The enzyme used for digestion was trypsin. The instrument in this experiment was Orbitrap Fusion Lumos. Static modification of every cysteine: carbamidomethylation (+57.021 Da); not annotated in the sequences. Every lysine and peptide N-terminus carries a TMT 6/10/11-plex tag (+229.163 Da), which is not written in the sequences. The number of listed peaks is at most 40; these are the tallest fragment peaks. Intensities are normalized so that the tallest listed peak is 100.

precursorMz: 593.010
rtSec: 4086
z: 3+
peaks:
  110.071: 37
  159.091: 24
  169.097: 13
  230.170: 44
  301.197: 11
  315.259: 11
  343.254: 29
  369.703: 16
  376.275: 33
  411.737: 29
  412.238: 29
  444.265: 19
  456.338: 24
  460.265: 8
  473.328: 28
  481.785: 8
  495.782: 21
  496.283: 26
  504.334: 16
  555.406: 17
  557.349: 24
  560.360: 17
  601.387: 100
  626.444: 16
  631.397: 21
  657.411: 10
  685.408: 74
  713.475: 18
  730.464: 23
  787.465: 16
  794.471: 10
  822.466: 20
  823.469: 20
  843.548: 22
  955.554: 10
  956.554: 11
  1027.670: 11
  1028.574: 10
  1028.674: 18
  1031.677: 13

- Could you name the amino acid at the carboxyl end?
  Lysine (K).

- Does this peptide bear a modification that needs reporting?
  No reportable modification.

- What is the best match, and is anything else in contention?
  DVLQHPAWPQK
P(correct): 99%

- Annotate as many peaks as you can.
  Imm-H (110.071), Imm-W (159.091), int PA (169.097), tag ion (230.170), y3 2+ (301.197), y1 (376.275), b5 2+ (411.737), b5 2+ isotope (412.238), b2 (444.265), b6 2+ (460.265), b7 2+ (495.782), y2 (504.334), b3 (557.349), y3 (601.387), a4 (657.411), b4 (685.408), y4 (787.465), a5 (794.471), b5 (822.466), b5 isotope (823.469), y6 (955.554), y6 isotope (956.554)